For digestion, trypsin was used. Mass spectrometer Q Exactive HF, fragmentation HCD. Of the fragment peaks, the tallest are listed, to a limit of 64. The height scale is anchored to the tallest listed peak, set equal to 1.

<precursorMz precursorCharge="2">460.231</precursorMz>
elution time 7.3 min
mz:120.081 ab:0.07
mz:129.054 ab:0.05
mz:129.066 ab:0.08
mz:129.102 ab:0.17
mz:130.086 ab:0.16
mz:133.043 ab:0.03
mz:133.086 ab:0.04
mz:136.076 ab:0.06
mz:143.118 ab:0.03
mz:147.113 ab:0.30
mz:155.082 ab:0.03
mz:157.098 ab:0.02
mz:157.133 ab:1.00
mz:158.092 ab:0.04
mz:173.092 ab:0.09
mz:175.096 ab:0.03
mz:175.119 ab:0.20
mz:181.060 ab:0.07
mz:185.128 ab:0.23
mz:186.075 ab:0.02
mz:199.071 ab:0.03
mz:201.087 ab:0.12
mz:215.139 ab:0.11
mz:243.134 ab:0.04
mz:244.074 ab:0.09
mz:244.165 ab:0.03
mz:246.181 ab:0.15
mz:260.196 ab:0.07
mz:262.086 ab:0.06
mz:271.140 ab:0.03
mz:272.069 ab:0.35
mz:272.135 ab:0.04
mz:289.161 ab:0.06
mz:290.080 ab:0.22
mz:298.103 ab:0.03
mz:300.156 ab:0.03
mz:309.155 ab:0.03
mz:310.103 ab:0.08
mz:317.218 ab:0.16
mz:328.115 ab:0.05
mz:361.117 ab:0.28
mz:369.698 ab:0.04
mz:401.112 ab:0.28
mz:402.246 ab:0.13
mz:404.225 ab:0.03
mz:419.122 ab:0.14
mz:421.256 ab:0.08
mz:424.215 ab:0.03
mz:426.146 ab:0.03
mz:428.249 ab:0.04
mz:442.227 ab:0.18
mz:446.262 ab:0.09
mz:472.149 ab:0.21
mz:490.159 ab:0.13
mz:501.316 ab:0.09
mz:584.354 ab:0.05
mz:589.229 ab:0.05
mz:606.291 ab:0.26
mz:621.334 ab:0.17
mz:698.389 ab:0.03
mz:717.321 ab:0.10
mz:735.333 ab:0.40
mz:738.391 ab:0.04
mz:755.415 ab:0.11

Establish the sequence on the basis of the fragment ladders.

Neutral precursor mass: 918.447 Da, from m/z 460.231 at charge 2+.

Here is the y series, read from the C-terminus and starting from water plus a proton (19.018):
y1 147.113: +128.095 = K
y2 246.181: +99.068 = V
y3 317.218: +71.037 = A
y4 446.262: +129.044 = E
y5 606.291: +160.029 = C(+57.02)
y6 735.333: +129.042 = E
Subtract the last y ion from the whole peptide (MH+): 184.12 = a gap consistent with A + L/I

The steps fix [184.12 Da]EC[Carbamidomethyl]EAVK, where a mass stands for residues that they leave open.

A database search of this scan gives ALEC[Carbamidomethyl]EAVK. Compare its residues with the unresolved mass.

184.12 Da is AL, whose residues add up to 184.121.
Peptide mass: 918.448 Da (calculated).

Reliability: 0.99
Ion assignments:
157.133: a2+
735.333: y6+
147.113: y1+
401.112: internal EC[Carbamidomethyl]E-H2O
361.117: internal C[Carbamidomethyl]EA
606.291: y5+
185.128: b2+
129.102: y1-H2O+
317.218: y3+
130.086: y1-NH3+
246.181: y2+
419.122: internal EC[Carbamidomethyl]E
490.159: internal EC[Carbamidomethyl]EA
717.321: y6-H2O+
446.262: y4+
428.249: y4-H2O+
133.043: imm. C(cam)
300.156: internal EAV